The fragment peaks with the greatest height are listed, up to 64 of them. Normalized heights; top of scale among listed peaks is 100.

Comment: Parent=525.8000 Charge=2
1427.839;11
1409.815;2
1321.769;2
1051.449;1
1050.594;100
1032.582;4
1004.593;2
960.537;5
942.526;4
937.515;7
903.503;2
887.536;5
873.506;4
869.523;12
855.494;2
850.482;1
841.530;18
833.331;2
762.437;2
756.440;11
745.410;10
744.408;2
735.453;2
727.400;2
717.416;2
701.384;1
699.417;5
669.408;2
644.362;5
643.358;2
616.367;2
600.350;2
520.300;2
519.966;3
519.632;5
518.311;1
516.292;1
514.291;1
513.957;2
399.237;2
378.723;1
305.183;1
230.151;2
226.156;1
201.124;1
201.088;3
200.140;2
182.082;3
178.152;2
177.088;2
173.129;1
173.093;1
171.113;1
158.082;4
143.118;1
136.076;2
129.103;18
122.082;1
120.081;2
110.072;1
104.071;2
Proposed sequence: LSDRKVGIY - secure
Modifications: none; Chemical formula: C47H79N13O14; Monoisotopic mass: 1049.5869 Da; Cleavages seen: 7 of 8; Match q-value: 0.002; Organism: Homo sapiens; Precursor neutral mass: 1049.585 Da
Interpreted peaks:
1427.839;11 (?)
1409.815;2 (?)
1321.769;2 (?)
1051.449;1 (?)
1050.594;100 (p)
1032.582;4 (?)
1004.593;2 (?)
960.537;5 (?)
942.526;4 (?)
937.515;7 (y8)
903.503;2 (?)
887.536;5 (?)
873.506;4 (?)
869.523;12 (b8)
855.494;2 (?)
850.482;1 (y7)
841.530;18 (a8)
833.331;2 (?)
762.437;2 (?)
756.440;11 (b7)
745.410;10 (?)
744.408;2 (?)
735.453;2 (y6)
727.400;2 (?)
717.416;2 (?)
701.384;1 (?)
699.417;5 (b6)
669.408;2 (?)
644.362;5 (?)
643.358;2 (?)
616.367;2 (?)
600.350;2 (b5)
520.300;2 (?)
519.966;3 (?)
519.632;5 (?)
518.311;1 (?)
516.292;1 (?)
514.291;1 (?)
513.957;2 (?)
399.237;2 (?)
378.723;1 (b7²⁺)
305.183;1 (?)
230.151;2 (?)
226.156;1 (?)
201.124;1 (b2)
201.088;3 (?)
200.140;2 (?)
182.082;3 (y1)
178.152;2 (?)
177.088;2 (?)
173.129;1 (a2)
173.093;1 (?)
171.113;1 (?)
158.082;4 (?)
143.118;1 (?)
136.076;2 (immonium Y)
129.103;18 (?)
122.082;1 (?)
120.081;2 (?)
110.072;1 (?)
104.071;2 (?)
Likely also present: RELPFTKSA (2+, m/z 524.79): 177.088 y2, 305.183 y3, 399.237 b3, 643.358 b5, 744.408 b6

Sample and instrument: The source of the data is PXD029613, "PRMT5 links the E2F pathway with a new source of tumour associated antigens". Origin (species): Homo sapiens. Experimental condition: strain: HCT116; material: colon cancer cells. The peptides were analyzed without enzymatic digestion. The data come from Orbitrap Fusion Lumos.